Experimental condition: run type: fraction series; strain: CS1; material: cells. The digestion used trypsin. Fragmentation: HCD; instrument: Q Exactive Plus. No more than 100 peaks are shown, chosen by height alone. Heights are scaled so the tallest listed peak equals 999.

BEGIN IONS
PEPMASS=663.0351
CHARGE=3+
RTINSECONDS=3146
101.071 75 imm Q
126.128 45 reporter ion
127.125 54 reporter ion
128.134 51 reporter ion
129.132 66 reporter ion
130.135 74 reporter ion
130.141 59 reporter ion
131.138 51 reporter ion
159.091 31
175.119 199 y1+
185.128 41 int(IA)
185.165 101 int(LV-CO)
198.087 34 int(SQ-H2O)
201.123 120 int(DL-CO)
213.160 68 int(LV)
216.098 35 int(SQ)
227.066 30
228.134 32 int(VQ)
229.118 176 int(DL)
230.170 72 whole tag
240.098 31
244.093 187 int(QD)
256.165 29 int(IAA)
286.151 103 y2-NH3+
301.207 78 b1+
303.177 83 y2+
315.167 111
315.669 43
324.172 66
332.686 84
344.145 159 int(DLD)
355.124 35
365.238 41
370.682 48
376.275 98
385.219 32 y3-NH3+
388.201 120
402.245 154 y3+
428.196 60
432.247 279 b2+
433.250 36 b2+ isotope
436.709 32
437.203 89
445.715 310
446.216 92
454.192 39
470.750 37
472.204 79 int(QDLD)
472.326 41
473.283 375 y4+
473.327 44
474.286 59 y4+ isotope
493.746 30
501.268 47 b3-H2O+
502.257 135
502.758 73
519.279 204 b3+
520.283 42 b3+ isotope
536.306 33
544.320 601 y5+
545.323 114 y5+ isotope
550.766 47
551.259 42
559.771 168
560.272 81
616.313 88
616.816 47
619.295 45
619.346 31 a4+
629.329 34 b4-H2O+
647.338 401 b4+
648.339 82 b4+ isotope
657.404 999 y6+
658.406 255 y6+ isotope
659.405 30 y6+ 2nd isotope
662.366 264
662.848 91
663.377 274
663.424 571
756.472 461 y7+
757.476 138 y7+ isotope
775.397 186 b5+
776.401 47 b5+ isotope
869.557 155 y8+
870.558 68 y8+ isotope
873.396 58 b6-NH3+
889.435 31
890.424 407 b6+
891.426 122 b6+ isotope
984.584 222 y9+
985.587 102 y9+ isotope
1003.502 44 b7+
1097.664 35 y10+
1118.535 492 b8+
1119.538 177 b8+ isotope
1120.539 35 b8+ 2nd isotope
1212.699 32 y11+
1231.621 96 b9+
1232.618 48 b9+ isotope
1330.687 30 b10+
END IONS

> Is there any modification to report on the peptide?
Yes, report a TMT 6/10/11-plex tag on the N-terminus.

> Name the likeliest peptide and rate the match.
(+229.16)-AMSQQDLDLVIAAVQR
Est. probability: 99%

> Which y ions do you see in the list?
y1, y2, y3, y4, y5, y6, y7, y8, y9, y10 and y11.

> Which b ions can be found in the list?
b1, b2, b3, b4, b5, b6, b7, b8, b9 and b10.

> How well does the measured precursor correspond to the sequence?
Computed m/z 663.0330, giving +3.2 ppm error.